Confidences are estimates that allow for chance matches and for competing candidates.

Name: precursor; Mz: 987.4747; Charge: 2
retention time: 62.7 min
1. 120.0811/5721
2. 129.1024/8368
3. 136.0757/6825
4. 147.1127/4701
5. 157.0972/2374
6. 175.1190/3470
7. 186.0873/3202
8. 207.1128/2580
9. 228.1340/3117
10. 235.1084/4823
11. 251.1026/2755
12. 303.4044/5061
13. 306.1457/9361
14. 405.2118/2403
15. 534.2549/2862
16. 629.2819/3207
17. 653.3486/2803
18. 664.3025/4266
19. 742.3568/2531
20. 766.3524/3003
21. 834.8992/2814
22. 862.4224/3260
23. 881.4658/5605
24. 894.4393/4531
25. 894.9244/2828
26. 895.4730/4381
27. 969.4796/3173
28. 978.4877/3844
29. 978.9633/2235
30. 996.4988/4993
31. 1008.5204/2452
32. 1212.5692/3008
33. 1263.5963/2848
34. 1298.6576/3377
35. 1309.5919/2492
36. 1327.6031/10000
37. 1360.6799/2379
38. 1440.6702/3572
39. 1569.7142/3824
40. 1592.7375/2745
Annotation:
147.1127 → y1 +K
881.4658 → y8
996.4988 → y9 +N(+0.98)
1212.5692 → y11 +TD
1327.6031 → y12 +D
664.3025 → y12++
1440.6702 → y13 +I
1569.7142 → y14 +E
834.8992 → y15++ +V
235.1084 → b2 +SF
306.1457 → b3 +A
405.2118 → b4 +V
534.2549 → b5 +E
129.1024 → y1-H2O
978.4877 → y9-H2O
1309.5919 → y12-H2O
207.1128 → a2
978.9633 → p-NH3++
120.0811 → imm. F
Top candidate: SFAVEIDTDN(+0.98)GKEFATTK
Certainty: almost certain, 99%
Modifications: deamidation on N10; Chemical formula: C86H132N20O33; Calculated monoisotopic mass: 1972.9266 Da; Matched intensity: 55%; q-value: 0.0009; Neutral mass: 1972.935 Da; Order not fixed by the main ion series: S1-F2, T8-D9, G11-T17

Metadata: Protein digestion was performed with trypsin. Peptides were fragmented with HCD.